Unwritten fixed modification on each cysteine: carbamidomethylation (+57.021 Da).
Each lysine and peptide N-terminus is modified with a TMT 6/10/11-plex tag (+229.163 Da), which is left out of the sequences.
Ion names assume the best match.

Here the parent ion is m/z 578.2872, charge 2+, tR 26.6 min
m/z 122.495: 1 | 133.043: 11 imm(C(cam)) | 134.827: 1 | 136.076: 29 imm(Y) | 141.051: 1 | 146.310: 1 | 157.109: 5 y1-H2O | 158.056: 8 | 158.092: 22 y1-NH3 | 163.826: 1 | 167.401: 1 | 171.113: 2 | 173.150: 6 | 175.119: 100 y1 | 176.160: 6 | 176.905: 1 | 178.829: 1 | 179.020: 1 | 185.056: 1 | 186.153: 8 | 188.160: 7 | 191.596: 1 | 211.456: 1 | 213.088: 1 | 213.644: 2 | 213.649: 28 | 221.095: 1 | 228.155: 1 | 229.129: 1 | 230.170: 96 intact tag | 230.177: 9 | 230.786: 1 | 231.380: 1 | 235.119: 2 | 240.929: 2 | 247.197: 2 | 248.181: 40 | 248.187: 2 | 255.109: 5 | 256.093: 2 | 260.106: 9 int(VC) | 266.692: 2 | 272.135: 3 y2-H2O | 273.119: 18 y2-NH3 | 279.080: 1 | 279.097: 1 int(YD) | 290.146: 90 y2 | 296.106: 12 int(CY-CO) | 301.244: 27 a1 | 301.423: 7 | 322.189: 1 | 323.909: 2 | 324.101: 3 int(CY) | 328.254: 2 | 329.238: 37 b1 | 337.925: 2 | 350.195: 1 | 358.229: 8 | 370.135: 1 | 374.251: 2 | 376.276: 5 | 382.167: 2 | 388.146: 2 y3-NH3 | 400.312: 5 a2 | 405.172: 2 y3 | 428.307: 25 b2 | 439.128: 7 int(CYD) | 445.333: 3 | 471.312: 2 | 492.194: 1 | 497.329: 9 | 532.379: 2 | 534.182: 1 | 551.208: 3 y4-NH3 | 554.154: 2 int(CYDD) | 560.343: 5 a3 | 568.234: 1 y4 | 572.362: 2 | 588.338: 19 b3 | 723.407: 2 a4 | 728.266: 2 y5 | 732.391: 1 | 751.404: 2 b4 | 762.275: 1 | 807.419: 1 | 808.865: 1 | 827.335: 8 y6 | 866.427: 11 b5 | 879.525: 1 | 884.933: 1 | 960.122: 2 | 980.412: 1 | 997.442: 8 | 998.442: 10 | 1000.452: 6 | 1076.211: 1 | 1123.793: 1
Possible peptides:
  VVCYDDR 0.99
Modifications: only the fixed ones; Mass error: +0.5 ppm; Share of listed intensity explained: 69%; Measured neutral mass: 1154.560 Da; Residues the ladder does not order: none

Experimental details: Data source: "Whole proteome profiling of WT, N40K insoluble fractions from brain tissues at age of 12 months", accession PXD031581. Sample source (organism): Mus musculus. The sample: run type: fraction series; material: hippocampus; time: 12 months of age; extract: RIPA-insoluble fraction (8 M urea, 2% SDS); tmt mix: wild type and N40K transgenic; fraction: 34. The sample was digested using trypsin. These are HCD spectra acquired on Q Exactive HF.